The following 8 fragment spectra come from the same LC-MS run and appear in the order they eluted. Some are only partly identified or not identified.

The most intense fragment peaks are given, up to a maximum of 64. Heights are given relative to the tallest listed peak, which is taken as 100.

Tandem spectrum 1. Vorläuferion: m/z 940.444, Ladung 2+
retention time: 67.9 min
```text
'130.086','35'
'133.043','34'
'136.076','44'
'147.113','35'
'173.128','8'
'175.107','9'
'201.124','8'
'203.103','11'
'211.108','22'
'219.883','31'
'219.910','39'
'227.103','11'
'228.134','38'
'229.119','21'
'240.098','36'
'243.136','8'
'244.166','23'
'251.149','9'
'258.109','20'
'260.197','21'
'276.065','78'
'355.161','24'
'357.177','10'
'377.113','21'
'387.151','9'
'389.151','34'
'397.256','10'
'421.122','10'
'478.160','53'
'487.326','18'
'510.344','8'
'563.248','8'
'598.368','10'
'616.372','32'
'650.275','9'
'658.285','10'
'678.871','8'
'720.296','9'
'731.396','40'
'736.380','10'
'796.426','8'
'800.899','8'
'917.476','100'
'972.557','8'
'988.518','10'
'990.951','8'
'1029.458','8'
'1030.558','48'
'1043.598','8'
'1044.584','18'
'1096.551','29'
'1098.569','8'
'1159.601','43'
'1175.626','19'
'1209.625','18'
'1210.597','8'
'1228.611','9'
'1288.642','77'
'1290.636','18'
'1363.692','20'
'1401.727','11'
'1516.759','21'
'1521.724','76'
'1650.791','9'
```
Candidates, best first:
1. TTC(cam)DIEEIWDEQVLK picked at isotope +1: confident, 99%
Matched peaks:
```text
'130.086','35' y1-NH3
'133.043','34' C(cam) immonium
'136.076','44' unknown
'147.113','35' y1
'173.128','8' unknown
'175.107','9' a2
'201.124','8' unknown
'203.103','11' b2
'211.108','22' unknown
'219.883','31' unknown
'219.910','39' unknown
'227.103','11' unknown
'228.134','38' unknown
'229.119','21' unknown
'240.098','36' unknown
'243.136','8' unknown
'244.166','23' unknown
'251.149','9' unknown
'258.109','20' unknown
'260.197','21' y2
'276.065','78' unknown
'355.161','24' unknown
'357.177','10' internal EQV
'377.113','21' internal TC(cam)D
'387.151','9' unknown
'389.151','34' internal C(cam)DI
'397.256','10' unknown
'421.122','10' unknown
'478.160','53' b4
'487.326','18' y4
'510.344','8' unknown
'563.248','8' unknown
'598.368','10' unknown
'616.372','32' y5
'650.275','9' unknown
'658.285','10' unknown
'678.871','8' unknown
'720.296','9' b6
'731.396','40' y6
'736.380','10' unknown
'796.426','8' unknown
'800.899','8' unknown
'917.476','100' y7
'972.557','8' unknown
'988.518','10' unknown
'990.951','8' unknown
'1029.458','8' unknown
'1030.558','48' y8
'1043.598','8' unknown
'1044.584','18' unknown
'1096.551','29' unknown
'1098.569','8' unknown
'1159.601','43' y9
'1175.626','19' unknown
'1209.625','18' unknown
'1210.597','8' unknown
'1228.611','9' unknown
'1288.642','77' y10
'1290.636','18' unknown
'1363.692','20' unknown
'1401.727','11' y11
'1516.759','21' y12
'1521.724','76' unknown
'1650.791','9' unknown
```

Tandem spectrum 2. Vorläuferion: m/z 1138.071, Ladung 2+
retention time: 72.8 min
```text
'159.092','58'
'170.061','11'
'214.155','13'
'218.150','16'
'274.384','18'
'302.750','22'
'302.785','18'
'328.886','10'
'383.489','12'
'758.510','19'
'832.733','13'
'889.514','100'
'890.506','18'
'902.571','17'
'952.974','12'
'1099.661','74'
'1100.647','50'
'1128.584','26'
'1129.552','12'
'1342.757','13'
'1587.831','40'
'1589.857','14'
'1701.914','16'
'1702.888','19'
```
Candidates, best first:
1. AGEWELGSTNEPLPFQLTGVK picked at isotope +2: tentative, 50%
2. AGEWELGSTN(deam)EPLPFQLTGVK picked at isotope +1: doubtful, 10%
The 1 Da shift has two readings: isotope or deamidation.
Matched peaks for the leading candidate:
```text
'159.092','58' W immonium
'170.061','11' unknown
'214.155','13' unknown
'218.150','16' unknown
'274.384','18' unknown
'302.750','22' unknown
'302.785','18' unknown
'328.886','10' unknown
'383.489','12' unknown
'758.510','19' unknown
'832.733','13' unknown
'889.514','100' y8
'890.506','18' unknown
'902.571','17' unknown
'952.974','12' unknown
'1099.661','74' y10
'1100.647','50' unknown
'1128.584','26' p-NH3 2+
'1129.552','12' unknown
'1342.757','13' y12
'1587.831','40' y15
'1589.857','14' unknown
'1701.914','16' unknown
'1702.888','19' unknown
```

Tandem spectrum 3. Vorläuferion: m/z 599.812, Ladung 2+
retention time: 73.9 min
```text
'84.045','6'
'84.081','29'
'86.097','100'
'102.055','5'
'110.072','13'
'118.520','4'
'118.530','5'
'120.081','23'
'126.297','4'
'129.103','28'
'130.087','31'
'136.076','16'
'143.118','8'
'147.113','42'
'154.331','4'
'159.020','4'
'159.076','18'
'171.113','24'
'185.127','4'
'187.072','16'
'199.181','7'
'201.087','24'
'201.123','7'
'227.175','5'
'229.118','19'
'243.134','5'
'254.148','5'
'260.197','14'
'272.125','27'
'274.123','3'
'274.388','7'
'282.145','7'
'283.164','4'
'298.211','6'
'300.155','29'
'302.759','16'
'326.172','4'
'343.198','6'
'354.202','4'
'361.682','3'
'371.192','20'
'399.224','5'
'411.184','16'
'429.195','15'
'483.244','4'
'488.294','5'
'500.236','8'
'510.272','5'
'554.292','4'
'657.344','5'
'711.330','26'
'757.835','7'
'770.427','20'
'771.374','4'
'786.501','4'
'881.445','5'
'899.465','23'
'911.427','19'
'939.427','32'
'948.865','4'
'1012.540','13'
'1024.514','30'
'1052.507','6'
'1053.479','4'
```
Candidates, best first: not identified

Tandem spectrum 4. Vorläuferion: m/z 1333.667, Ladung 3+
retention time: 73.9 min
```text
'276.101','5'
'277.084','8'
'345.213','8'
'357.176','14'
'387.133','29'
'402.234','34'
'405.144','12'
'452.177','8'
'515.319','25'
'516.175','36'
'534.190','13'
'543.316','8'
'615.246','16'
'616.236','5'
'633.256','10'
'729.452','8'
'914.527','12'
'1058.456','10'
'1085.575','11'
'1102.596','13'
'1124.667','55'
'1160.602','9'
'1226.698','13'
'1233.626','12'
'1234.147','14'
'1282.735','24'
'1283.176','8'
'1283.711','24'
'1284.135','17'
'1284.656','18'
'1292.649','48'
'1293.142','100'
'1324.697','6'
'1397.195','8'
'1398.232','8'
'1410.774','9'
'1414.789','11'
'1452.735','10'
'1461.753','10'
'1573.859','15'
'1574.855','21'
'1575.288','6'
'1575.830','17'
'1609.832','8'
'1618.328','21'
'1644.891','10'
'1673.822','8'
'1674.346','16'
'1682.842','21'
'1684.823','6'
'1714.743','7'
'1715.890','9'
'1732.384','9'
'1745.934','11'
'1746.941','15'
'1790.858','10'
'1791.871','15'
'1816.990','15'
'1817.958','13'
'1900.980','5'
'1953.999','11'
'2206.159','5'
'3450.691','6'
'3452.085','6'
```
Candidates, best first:
1. EM(ox)QEVESNLQEVVFDHLHATAYQGTPLGQTILGPTK picked at isotope +2: confident, 99%
Matched peaks:
```text
'276.101','5' internal M(ox)Q
'277.084','8' b2
'345.213','8' y3
'357.176','14' internal QEV
'387.133','29' b3-H2O
'402.234','34' y4
'405.144','12' b3
'452.177','8' unknown
'515.319','25' y5
'516.175','36' b4-H2O
'534.190','13' b4
'543.316','8' unknown
'615.246','16' b5-H2O
'616.236','5' b5-NH3
'633.256','10' b5
'729.452','8' y7
'914.527','12' y9
'1058.456','10' b9-H2O
'1085.575','11' unknown
'1102.596','13' y21 2+
'1124.667','55' y11
'1160.602','9' unknown
'1226.698','13' unknown
'1233.626','12' y23 2+
'1234.147','14' unknown
'1282.735','24' y13
'1283.176','8' y24 2+
'1283.711','24' unknown
'1284.135','17' unknown
'1284.656','18' unknown
'1292.649','48' unknown
'1293.142','100' unknown
'1324.697','6' unknown
'1397.195','8' unknown
'1398.232','8' unknown
'1410.774','9' y14
'1414.789','11' unknown
'1452.735','10' y27-NH3 2+
'1461.753','10' unknown
'1573.859','15' y15
'1574.855','21' y15 M+1
'1575.288','6' unknown
'1575.830','17' unknown
'1609.832','8' y30-NH3 2+
'1618.328','21' y30 2+
'1644.891','10' y16
'1673.822','8' unknown
'1674.346','16' y31-NH3 2+
'1682.842','21' y31 2+
'1684.823','6' unknown
'1714.743','7' unknown
'1715.890','9' unknown
'1732.384','9' y32 2+
'1745.934','11' y17
'1746.941','15' y17 M+1
'1790.858','10' unknown
'1791.871','15' unknown
'1816.990','15' y18
'1817.958','13' unknown
'1900.980','5' unknown
'1953.999','11' unknown
'2206.159','5' unknown
'3450.691','6' unknown
'3452.085','6' unknown
```

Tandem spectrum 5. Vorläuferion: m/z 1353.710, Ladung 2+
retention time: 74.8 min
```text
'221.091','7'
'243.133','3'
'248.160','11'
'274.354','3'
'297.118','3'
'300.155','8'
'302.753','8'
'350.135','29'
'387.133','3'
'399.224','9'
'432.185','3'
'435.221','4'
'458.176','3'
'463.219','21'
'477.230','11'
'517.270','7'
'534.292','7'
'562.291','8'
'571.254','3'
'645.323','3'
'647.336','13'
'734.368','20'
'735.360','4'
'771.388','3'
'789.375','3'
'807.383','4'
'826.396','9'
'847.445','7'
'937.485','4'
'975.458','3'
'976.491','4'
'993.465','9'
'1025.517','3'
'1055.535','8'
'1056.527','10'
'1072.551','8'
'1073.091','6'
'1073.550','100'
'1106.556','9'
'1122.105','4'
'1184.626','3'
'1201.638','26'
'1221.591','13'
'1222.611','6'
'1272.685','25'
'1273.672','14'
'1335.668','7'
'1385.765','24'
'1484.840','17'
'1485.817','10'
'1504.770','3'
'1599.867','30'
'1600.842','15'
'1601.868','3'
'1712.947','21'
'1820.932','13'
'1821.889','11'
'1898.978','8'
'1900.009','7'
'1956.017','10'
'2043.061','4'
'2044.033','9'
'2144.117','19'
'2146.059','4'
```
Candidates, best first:
1. YGELVTSGWIDVLAKPEISGLNDTK picked at isotope +1: confident, 99%
Matched peaks:
```text
'221.091','7' b2
'243.133','3' internal EL
'248.160','11' y2
'274.354','3' unknown
'297.118','3' unknown
'300.155','8' internal GEL
'302.753','8' unknown
'350.135','29' b3
'387.133','3' unknown
'399.224','9' internal GELV
'432.185','3' internal TSGW
'435.221','4' a4
'458.176','3' unknown
'463.219','21' b4
'477.230','11' y4
'517.270','7' unknown
'534.292','7' a5
'562.291','8' b5
'571.254','3' unknown
'645.323','3' b6-H2O
'647.336','13' y6
'734.368','20' y7
'735.360','4' unknown
'771.388','3' unknown
'789.375','3' b8-H2O
'807.383','4' b8
'826.396','9' unknown
'847.445','7' y8
'937.485','4' unknown
'975.458','3' b9-H2O
'976.491','4' y9
'993.465','9' b9
'1025.517','3' unknown
'1055.535','8' y10-H2O
'1056.527','10' y10-NH3
'1072.551','8' y20 2+
'1073.091','6' unknown
'1073.550','100' y10
'1106.556','9' b10
'1122.105','4' y21 2+
'1184.626','3' y11-NH3
'1201.638','26' y11
'1221.591','13' b11
'1222.611','6' unknown
'1272.685','25' y12
'1273.672','14' unknown
'1335.668','7' unknown
'1385.765','24' y13
'1484.840','17' y14
'1485.817','10' unknown
'1504.770','3' b14
'1599.867','30' y15
'1600.842','15' unknown
'1601.868','3' unknown
'1712.947','21' y16
'1820.932','13' unknown
'1821.889','11' unknown
'1898.978','8' unknown
'1900.009','7' unknown
'1956.017','10' y18
'2043.061','4' y19
'2044.033','9' unknown
'2144.117','19' y20
'2146.059','4' unknown
```

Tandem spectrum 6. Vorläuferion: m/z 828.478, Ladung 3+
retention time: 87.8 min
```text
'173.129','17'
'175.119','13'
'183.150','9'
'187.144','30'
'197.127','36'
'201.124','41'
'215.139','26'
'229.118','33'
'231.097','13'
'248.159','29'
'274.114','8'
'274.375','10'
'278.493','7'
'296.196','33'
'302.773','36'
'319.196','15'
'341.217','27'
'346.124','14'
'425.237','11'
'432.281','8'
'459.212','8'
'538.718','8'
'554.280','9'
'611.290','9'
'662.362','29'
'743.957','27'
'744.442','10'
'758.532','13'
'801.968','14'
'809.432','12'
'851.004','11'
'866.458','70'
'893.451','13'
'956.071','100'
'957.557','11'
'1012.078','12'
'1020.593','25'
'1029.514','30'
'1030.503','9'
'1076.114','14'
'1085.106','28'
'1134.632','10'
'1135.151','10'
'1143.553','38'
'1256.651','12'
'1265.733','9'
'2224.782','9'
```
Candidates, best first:
1. LTVEEPLVDFVIRLPDITLATK picked at isotope +1: fairly confident, 90%
Matched peaks:
```text
'173.129','17' internal TV-CO
'175.119','13' unknown
'183.150','9' unknown
'187.144','30' a2
'197.127','36' b2-H2O
'201.124','41' internal TV
'215.139','26' b2
'229.118','33' internal VE
'231.097','13' unknown
'248.159','29' y2
'274.114','8' unknown
'274.375','10' unknown
'278.493','7' unknown
'296.196','33' b3-H2O
'302.773','36' unknown
'319.196','15' y3
'341.217','27' unknown
'346.124','14' unknown
'425.237','11' b4-H2O
'432.281','8' y4
'459.212','8' unknown
'538.718','8' unknown
'554.280','9' b5-H2O
'611.290','9' unknown
'662.362','29' unknown
'743.957','27' y13 2+
'744.442','10' unknown
'758.532','13' unknown
'801.968','14' unknown
'809.432','12' unknown
'851.004','11' y15 2+
'866.458','70' unknown
'893.451','13' unknown
'956.071','100' y17 2+
'957.557','11' unknown
'1012.078','12' y18-NH3 2+
'1020.593','25' y18 2+
'1029.514','30' unknown
'1030.503','9' unknown
'1076.114','14' y19-H2O 2+
'1085.106','28' y19 2+
'1134.632','10' y20 2+
'1135.151','10' unknown
'1143.553','38' unknown
'1256.651','12' unknown
'1265.733','9' unknown
'2224.782','9' unknown
```

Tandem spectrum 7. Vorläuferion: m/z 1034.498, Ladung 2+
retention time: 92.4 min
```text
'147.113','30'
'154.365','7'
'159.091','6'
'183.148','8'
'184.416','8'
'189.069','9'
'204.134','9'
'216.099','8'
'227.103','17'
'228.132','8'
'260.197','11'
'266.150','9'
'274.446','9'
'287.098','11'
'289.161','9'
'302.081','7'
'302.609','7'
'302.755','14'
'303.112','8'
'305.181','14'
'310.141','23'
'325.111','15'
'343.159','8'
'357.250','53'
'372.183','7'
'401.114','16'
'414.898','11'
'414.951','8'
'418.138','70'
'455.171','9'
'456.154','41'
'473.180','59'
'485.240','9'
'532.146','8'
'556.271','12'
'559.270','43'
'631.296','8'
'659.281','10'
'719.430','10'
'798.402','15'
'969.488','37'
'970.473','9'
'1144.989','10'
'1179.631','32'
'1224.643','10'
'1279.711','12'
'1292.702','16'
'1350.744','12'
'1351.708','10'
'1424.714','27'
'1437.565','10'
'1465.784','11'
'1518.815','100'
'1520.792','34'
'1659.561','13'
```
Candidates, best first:
1. MGNDMPEISEMLTSLLTGK picked at isotope +1: confident, 99%
Matched peaks:
```text
'147.113','30' y1
'154.365','7' unknown
'159.091','6' unknown
'183.148','8' unknown
'184.416','8' unknown
'189.069','9' b2
'204.134','9' y2
'216.099','8' unknown
'227.103','17' unknown
'228.132','8' unknown
'260.197','11' unknown
'266.150','9' unknown
'274.446','9' unknown
'287.098','11' internal GND
'289.161','9' unknown
'302.081','7' unknown
'302.609','7' unknown
'302.755','14' unknown
'303.112','8' b3
'305.181','14' y3
'310.141','23' unknown
'325.111','15' unknown
'343.159','8' unknown
'357.250','53' unknown
'372.183','7' unknown
'401.114','16' b4-NH3
'414.898','11' unknown
'414.951','8' unknown
'418.138','70' b4
'455.171','9' unknown
'456.154','41' unknown
'473.180','59' unknown
'485.240','9' unknown
'532.146','8' unknown
'556.271','12' unknown
'559.270','43' unknown
'631.296','8' unknown
'659.281','10' unknown
'719.430','10' y7
'798.402','15' unknown
'969.488','37' unknown
'970.473','9' unknown
'1144.989','10' unknown
'1179.631','32' y11
'1224.643','10' unknown
'1279.711','12' unknown
'1292.702','16' y12
'1350.744','12' unknown
'1351.708','10' unknown
'1424.714','27' unknown
'1437.565','10' unknown
'1465.784','11' unknown
'1518.815','100' y14
'1520.792','34' unknown
'1659.561','13' unknown
```

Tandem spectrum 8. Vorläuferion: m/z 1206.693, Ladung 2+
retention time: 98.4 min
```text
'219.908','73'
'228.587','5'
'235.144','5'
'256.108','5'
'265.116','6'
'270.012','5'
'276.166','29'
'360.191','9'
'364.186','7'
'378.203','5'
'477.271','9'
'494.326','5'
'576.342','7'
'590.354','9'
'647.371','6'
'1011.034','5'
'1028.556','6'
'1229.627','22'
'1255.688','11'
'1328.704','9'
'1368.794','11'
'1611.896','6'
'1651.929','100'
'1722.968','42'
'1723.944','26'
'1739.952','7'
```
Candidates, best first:
1. LTYVLVAPLLVPMWLTLPDTR picked at isotope +1: fairly confident, 90%
Matched peaks:
```text
'219.908','73' unknown
'228.587','5' unknown
'235.144','5' unknown
'256.108','5' unknown
'265.116','6' internal TY
'270.012','5' unknown
'276.166','29' y2
'360.191','9' b3-H2O
'364.186','7' internal TYV
'378.203','5' b3
'477.271','9' b4
'494.326','5' unknown
'576.342','7' unknown
'590.354','9' b5
'647.371','6' unknown
'1011.034','5' unknown
'1028.556','6' unknown
'1229.627','22' y10
'1255.688','11' unknown
'1328.704','9' y11
'1368.794','11' unknown
'1611.896','6' unknown
'1651.929','100' y14
'1722.968','42' y15
'1723.944','26' unknown
'1739.952','7' unknown
```

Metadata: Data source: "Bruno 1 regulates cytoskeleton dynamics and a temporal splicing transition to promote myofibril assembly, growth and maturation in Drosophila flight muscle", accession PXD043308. Biological source: Drosophila melanogaster. Sample conditions: material: flight muscle. For digestion, trypsin was used. The spectra come from Q Exactive HF, and fragmentation was by HCD.